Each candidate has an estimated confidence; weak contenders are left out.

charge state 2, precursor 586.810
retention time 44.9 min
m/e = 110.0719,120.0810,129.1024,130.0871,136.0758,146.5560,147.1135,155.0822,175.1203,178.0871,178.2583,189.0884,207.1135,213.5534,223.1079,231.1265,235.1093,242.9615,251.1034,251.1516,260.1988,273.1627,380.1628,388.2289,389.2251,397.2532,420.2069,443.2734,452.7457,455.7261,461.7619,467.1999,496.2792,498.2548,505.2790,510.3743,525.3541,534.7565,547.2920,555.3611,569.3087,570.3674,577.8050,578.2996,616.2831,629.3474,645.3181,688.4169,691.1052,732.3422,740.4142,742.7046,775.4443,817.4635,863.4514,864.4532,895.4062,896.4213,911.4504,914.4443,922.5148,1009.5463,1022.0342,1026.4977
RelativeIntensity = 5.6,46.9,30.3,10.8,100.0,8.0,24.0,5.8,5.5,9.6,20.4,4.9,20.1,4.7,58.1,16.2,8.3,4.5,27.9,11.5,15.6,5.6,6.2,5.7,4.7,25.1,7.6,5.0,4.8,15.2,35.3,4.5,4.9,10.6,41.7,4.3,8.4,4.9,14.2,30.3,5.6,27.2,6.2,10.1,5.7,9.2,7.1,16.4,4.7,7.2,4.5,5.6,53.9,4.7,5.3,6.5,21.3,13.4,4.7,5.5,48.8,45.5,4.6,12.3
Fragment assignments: {"y1 +K": 147.1135, "y2 +L": 260.1988, "y3 +H": 397.2532, "y4 +K": 525.3541, "y5 +Y": 688.4169, "y6 +S": 775.4443, "y6²⁺": 388.2289, "y7 +F": 922.5148, "y7²⁺": 461.7619, "y8 +S": 1009.5463, "y8²⁺": 505.2790, "b2 +YS": 251.1034, "b8": 1026.4977, "y1-H2O": 129.1024, "y1-NH3": 130.0871, "y8-H2O²⁺": 496.2792, "b3-H2O": 380.1628, "b4-H2O": 467.1999, "b7-H2O": 895.4062, "a2": 223.1079, "precursor-H2O²⁺": 577.8050, "precursor-NH3²⁺": 578.2996, "int SF-CO": 207.1135, "int SF": 235.1093, "int HL": 251.1516, "Imm-H": 110.0719, "Imm-F": 120.0810, "Imm-Y": 136.0758}
Candidates, best first:
1) YSFSYKHLK - 0.99
Modified residues: none; Molecular formula: C57H81N13O14; Theoretical neutral mass: 1171.6026 Da; Explained intensity: 70%; Bonds covered: 8 of 8; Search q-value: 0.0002; From protein: ATP synthase F(0) complex subunit f, mitochondrial (ATP5MF, P56134); Measured neutral mass: 1171.605 Da; Residues the ladder does not order: none

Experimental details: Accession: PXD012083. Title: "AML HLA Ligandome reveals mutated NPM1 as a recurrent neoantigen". The sample was taken from Homo sapiens. Recorded for this sample: clinical group: acute myeloid leukemia; extract: HLA-bound peptides (immunoprecipitation). Undigested sample; no protease applied. Precursor fragmentation: HCD.